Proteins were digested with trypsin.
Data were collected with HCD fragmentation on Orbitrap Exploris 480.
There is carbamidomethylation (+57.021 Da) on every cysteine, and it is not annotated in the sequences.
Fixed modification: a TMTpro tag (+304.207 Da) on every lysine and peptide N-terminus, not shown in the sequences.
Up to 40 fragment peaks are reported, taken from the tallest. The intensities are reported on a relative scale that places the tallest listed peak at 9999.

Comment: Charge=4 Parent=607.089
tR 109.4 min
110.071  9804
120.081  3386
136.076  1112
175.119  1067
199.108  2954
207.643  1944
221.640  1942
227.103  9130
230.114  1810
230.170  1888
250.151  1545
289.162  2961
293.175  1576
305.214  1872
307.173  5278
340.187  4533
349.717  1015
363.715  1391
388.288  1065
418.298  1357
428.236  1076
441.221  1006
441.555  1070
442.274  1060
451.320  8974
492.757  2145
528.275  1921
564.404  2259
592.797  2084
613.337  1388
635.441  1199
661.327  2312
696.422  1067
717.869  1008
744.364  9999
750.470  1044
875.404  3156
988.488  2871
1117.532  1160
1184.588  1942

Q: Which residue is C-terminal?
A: K (lysine).

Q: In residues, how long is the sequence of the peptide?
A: Number of residues: 16.

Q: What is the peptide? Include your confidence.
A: HGNLEEAEHLLQDAIK [99%]

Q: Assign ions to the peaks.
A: 110.071 Imm-H, 221.640 b1^2+, 250.151 b2^2+, 305.214 intact tag, 307.173 b3^2+, 363.715 b4^2+, 428.236 b5^2+, 441.221 b9^3+, 441.555 b9^3+ isotope, 442.274 b1, 451.320 y1, 492.757 b6^2+, 528.275 b7^2+, 564.404 y2, 592.797 b8^2+, 613.337 b3, 635.441 y3, 661.327 b9^2+, 717.869 b10^2+, 750.470 y4, 1184.588 b8